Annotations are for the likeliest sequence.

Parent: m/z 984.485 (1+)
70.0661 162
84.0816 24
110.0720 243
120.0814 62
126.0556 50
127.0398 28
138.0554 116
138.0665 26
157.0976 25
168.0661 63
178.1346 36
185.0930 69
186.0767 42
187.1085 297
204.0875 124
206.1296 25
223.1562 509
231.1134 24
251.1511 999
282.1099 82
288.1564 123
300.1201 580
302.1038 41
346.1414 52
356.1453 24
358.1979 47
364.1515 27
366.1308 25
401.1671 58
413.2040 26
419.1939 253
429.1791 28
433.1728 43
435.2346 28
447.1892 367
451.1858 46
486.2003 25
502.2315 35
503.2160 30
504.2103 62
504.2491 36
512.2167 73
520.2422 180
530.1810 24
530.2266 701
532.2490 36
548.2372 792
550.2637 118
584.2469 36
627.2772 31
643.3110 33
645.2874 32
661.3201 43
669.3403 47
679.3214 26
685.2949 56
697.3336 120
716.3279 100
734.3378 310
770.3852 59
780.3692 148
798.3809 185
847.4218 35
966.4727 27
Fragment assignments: y2 +PA 187.11 | y3 +T 288.16 | y7 734.34 | y8 +L 847.42 | b2 +HL 251.15 | b4 +PS 435.23 | b5 +D 550.26 | b6 +F 697.33 | b7 +T 798.38 | y7-H2O 716.33 | b5-H2O 532.25 | b6-H2O 679.32 | b7-H2O 780.37 | a2 223.16 | a6 669.34 | a7 770.39 | parent-H2O 966.47 | int(PS-CO) 157.10 | int(PS) 185.09 | int(PSD-H2O) 282.11 | int(PSD) 300.12 | int(DFT-H2O) 346.14 | int(DFT) 364.15 | int(LPSD) 413.20 | int(PSDF) 447.19 | int(SDFT) 451.19 | int(PSDFT) 548.24 | int(PSDFTP) 645.29 | P immonium 70.07 | H immonium 110.07 | F immonium 120.08
Proposed peptides:
- HLPSDFTPA - 0.99
PTMs: none
Chemical formula: C45H65N11O14
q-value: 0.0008
Species: Bos taurus
Measured neutral mass: 983.478 Da
Stretches of unproven order: P3-S4, P8-A9

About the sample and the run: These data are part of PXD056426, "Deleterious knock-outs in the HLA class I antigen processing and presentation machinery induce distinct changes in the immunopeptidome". The biological material was derived from Homo sapiens. Conditions of this sample: strain: HAP1; material: cultured cells; extract: HLA class I immunopeptides (W6/32 immunoprecipitation). Sample preparation did not include digestion with a protease. Data were collected with HCD fragmentation on Q Exactive HF.